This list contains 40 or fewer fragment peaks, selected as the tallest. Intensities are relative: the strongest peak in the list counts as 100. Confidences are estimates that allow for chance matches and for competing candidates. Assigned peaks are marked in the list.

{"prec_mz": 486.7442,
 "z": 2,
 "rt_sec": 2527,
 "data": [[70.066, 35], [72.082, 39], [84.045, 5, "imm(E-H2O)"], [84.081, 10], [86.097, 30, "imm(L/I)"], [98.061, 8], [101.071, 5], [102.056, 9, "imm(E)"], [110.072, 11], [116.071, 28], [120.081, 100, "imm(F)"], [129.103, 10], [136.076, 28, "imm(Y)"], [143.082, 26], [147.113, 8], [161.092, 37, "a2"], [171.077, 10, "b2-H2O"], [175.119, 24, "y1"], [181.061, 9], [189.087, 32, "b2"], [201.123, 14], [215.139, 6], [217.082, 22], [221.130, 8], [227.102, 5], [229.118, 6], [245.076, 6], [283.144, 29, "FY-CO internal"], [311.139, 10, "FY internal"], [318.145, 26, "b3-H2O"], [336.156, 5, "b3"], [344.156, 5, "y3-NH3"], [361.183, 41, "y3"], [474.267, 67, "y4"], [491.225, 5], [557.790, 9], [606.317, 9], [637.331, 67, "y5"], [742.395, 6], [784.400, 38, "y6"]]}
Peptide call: STFYLGER 0.99
Elemental formula: C44H65N11O14; Theoretical neutral mass: 971.4712 Da; Backbone bonds with an ion: 5 of 7; Taxon: Homo sapiens; Residues the ladder does not order: S1-T2, G6-E7

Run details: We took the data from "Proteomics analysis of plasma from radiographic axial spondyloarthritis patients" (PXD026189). Species sampled: Homo sapiens. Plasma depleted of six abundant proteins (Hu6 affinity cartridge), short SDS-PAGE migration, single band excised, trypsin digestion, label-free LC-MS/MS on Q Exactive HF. enzyme=trypsin. Which instrument? Q Exactive HF.